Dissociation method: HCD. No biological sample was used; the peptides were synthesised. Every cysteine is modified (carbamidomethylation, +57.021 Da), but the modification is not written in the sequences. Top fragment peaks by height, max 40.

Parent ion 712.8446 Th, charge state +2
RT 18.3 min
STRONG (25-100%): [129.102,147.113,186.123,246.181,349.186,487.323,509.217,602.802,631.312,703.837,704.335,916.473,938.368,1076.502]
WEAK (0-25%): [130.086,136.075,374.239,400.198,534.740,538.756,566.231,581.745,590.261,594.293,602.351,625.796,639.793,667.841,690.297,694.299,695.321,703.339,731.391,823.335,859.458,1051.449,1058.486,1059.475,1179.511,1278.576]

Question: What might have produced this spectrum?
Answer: YGKCGQEDLQVK, near certain, 99%

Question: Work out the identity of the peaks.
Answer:
ion	m/z
y1-H2O+	129.102
y1-NH3+	130.086
Imm-Y	136.075
y1+	147.113
int GK	186.123
y2+	246.181
b3+	349.186
y3+	374.239
y4+	487.323
b4+	509.217
y9++	538.756
b10-NH3++	581.745
b10++	590.261
y10-NH3++	594.293
y5+	602.351
y10++	602.802
y11++	631.312
b11++	639.793
b6+	694.299
parent-H2O++	703.837
parent-NH3++	704.335
y6+	731.391
b7+	823.335
y7+	859.458
y8+	916.473
b8+	938.368
b9+	1051.449
y9-H2O+	1058.486
y9-NH3+	1059.475
y9+	1076.502
b10+	1179.511
b11+	1278.576

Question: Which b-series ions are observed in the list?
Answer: b3, b4, b6, b7, b8, b9, b10 and b11.